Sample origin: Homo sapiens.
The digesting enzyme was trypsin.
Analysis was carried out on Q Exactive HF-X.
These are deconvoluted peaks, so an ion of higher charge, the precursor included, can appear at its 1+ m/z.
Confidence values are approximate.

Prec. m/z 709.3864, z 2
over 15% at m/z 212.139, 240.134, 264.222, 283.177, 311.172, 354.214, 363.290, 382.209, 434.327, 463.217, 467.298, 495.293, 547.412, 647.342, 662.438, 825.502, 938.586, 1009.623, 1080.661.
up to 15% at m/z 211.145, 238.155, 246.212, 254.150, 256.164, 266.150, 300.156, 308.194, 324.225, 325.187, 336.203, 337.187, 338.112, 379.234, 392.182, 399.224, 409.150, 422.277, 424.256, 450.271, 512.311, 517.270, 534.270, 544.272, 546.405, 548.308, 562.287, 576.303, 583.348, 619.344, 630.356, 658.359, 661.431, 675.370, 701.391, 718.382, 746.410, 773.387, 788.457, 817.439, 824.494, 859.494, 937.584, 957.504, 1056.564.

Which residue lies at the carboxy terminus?
K (lysine).

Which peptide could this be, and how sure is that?
GS(ph)LAALYDLAVLK(+4)
How sure: very high, 99%

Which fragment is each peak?
264.222 y2+; 363.290 y3+; 434.327 y4+; 547.412 y5+; 662.438 y6+; 825.502 y7+; 938.586 y8+; 1009.623 y9+; 1080.661 y10+; 338.112 b3+; 409.150 b4+; 246.212 y2-H2O+; 240.134 b3-H3PO4+; 311.172 b4-H3PO4+; 382.209 b5-H3PO4+; 495.293 b6-H3PO4+; 658.359 b7-H3PO4+; 773.387 b8-H3PO4+; 957.504 b10-H3PO4+; 1056.564 b11-H3PO4+; 256.164 internal LAA; 300.156 internal DLA; 392.182 internal LYD; 399.224 internal DLAV; 463.217 internal ALYD

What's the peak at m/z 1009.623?
The ion observed at m/z 1009.623 is y9+. It represents the last 9 residues (ALYDLAVLK), charge 1+.

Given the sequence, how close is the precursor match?
theoretical_mz=709.3856; error=+1.1 ppm.